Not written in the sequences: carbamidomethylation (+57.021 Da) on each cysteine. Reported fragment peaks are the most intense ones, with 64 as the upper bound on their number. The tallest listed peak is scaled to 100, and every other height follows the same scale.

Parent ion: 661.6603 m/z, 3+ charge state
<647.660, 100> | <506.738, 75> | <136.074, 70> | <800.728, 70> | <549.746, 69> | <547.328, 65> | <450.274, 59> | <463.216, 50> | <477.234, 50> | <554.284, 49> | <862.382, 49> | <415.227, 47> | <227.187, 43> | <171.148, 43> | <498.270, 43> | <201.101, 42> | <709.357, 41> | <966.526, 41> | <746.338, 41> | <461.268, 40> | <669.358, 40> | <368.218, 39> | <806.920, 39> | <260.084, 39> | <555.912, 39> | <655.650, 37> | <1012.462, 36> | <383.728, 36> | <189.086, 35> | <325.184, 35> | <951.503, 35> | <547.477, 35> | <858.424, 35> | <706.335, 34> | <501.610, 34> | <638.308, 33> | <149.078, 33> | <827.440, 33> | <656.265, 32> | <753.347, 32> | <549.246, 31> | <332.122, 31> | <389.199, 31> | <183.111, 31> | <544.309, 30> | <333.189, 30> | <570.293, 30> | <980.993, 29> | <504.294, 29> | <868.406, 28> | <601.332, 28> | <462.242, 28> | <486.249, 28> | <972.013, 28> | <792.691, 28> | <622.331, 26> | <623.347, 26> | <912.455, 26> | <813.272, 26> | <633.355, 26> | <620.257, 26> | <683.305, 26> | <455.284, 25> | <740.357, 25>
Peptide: (carb)-TDLEKDIISDTSGDFRK - 30%
Observed mass: 1981.959 Da
Fragment assignments: b2 at 260.084, y3 at 450.274, y8++ at 463.216, b8++ at 486.249, y9++ at 506.738, y10-H2O++ at 554.284, y5 at 622.331, parent-H2O+++ at 655.650, y6 at 709.357, b7 at 858.424, y9 at 1012.462

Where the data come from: Origin (species): Homo sapiens. Proteomic effects of CRISPR/Cas9-mediated POR knockdown in the human hepatic cell line HepaRG were studied. Two independent POR knockdown lines were compared with a vector control line using label-free LC-MS/MS, with three biological replicates each. Sample details: strain: HepaRG; material: differentiated HepaRG cells. Digestion protease: trypsin. These spectra were measured on 6550 iFunnel Q-TOF LC/MS.